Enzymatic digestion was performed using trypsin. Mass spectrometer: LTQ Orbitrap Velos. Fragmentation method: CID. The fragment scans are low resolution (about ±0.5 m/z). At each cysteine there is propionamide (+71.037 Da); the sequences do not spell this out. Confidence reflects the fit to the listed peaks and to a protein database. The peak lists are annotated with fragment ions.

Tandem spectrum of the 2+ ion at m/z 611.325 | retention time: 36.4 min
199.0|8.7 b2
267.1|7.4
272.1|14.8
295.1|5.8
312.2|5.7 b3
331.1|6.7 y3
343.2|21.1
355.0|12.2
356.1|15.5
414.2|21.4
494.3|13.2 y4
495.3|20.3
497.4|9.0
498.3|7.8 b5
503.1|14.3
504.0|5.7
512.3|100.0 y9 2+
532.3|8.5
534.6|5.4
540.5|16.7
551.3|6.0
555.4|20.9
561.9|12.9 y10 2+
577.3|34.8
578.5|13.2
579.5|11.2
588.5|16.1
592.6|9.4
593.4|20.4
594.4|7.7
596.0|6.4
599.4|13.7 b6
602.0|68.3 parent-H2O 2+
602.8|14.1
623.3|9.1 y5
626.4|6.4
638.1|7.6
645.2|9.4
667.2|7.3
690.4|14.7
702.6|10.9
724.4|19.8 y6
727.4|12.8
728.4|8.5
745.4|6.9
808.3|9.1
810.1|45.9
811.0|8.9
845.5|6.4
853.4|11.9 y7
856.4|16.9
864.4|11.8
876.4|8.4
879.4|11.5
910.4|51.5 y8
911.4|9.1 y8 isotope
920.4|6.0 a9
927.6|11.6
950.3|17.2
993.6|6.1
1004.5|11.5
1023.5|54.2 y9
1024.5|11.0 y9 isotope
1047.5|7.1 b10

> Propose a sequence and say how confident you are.
1. VVIGETEYGVR	0.99

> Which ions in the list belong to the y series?
y3, y4, y5, y6, y7, y8, y9 and y10.

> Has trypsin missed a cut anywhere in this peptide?
Missed cleavages: none.